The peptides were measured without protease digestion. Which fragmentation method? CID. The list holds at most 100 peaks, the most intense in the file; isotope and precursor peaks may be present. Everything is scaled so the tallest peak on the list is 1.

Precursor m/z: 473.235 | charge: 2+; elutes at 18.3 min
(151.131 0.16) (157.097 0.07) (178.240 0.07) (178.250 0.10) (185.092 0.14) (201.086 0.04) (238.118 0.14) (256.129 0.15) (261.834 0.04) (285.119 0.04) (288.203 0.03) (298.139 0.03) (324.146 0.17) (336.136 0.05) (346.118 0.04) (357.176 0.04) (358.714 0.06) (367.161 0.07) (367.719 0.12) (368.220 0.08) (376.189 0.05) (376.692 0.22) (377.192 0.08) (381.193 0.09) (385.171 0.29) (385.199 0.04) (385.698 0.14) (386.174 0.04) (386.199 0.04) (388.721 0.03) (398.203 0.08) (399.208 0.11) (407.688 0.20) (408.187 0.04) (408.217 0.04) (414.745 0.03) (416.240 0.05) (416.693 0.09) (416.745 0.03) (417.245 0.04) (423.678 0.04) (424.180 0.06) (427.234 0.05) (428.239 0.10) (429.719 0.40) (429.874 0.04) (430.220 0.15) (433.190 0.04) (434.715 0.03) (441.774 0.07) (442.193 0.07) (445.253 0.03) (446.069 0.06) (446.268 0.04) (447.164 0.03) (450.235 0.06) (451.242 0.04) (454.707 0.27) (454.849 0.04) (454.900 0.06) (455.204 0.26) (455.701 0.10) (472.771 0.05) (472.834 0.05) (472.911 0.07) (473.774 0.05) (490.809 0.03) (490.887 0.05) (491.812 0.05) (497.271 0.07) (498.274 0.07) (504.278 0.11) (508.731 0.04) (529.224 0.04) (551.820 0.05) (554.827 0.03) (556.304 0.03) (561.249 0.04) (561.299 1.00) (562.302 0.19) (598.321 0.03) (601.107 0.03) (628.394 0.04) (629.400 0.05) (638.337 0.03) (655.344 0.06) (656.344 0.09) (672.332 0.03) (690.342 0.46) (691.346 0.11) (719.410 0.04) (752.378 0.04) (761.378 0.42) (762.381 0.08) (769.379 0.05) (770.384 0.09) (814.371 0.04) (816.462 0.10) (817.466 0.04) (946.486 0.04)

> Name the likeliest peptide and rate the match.
SPAEGSERL - secure

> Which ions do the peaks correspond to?
157.097 a2
185.092 b2
201.086 internal AE
238.118 b3-H2O
256.129 b3
288.203 y2
298.139 internal PAE
357.176 a4
367.161 b4-H2O
381.193 y7++
385.171 b4
386.174 b4 13C
407.688 b8++
408.187 b8++ 13C
424.180 b5-H2O
429.719 y8++
430.220 y8++ 13C
442.193 b5
504.278 y4
529.224 b6
561.299 y5
562.302 y5 13C
672.332 y6-H2O
690.342 y6
691.346 y6 13C
761.378 y7
762.381 y7 13C
814.371 b8
Further peaks fit a co-eluting peptide: ACNGTVIEH, 2+, precursor 472.22. Ions: y2 285.119, b4 346.118, y3 398.203, b5 447.164, y4 497.271, y5 598.321, y6 655.344, y7 769.379